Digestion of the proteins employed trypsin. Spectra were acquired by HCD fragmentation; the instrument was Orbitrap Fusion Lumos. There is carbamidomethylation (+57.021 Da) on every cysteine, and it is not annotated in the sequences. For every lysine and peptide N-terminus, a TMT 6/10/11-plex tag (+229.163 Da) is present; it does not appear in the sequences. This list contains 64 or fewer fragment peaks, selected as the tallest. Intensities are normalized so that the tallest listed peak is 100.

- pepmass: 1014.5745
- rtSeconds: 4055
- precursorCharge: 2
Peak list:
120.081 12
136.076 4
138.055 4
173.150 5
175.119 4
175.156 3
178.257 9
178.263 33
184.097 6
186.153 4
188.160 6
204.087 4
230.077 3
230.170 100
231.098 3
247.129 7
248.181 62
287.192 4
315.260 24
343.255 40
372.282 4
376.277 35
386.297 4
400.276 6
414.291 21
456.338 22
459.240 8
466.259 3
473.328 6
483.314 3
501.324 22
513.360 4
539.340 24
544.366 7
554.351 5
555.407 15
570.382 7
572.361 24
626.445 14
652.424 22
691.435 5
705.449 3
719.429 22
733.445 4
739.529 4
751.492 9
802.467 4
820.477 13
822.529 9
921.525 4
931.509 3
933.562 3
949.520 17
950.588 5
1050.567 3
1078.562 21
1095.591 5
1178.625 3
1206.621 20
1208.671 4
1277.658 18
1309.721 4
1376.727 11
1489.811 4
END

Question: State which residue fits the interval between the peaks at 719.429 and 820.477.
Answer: The interval measures 101.048 and matches threonine (T), residue mass 101.048.

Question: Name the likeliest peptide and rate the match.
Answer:
* LASAFTEEQAVLYK	99%

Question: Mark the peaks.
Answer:
- 376.28: y1
- 539.34: y2
- 652.42: y3
- 751.49: y4
- 822.53: y5
- 950.59: y6
- 1208.67: y8
- 1309.72: y9
- 343.26: b1
- 414.29: b2
- 501.32: b3
- 572.36: b4
- 719.43: b5
- 820.48: b6
- 949.52: b7
- 1078.56: b8
- 1206.62: b9
- 1277.66: b10
- 1376.73: b11
- 1489.81: b12
- 933.56: y6-17
- 483.31: b3-18
- 554.35: b4-18
- 802.47: b6-18
- 931.51: b7-18
- 315.26: a1
- 386.30: a2
- 473.33: a3
- 544.37: a4
- 691.44: a5
- 921.53: a7
- 1050.57: a8
- 1178.63: a9
- 231.10: int(TE)
- 120.08: imm. F
- 136.08: imm. Y
- 230.17: tag ion

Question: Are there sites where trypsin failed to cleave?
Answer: No missed sites.

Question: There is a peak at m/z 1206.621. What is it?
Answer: It is b9 at m/z 1206.621: the first 9 residues (LASAFTEEQ), charge 1+.

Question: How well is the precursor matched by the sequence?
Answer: The calculated m/z comes out at 1014.5745, for an error of 0.0 ppm.

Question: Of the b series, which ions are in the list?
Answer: b1, b2, b3, b4, b5, b6, b7, b8, b9, b10, b11 and b12.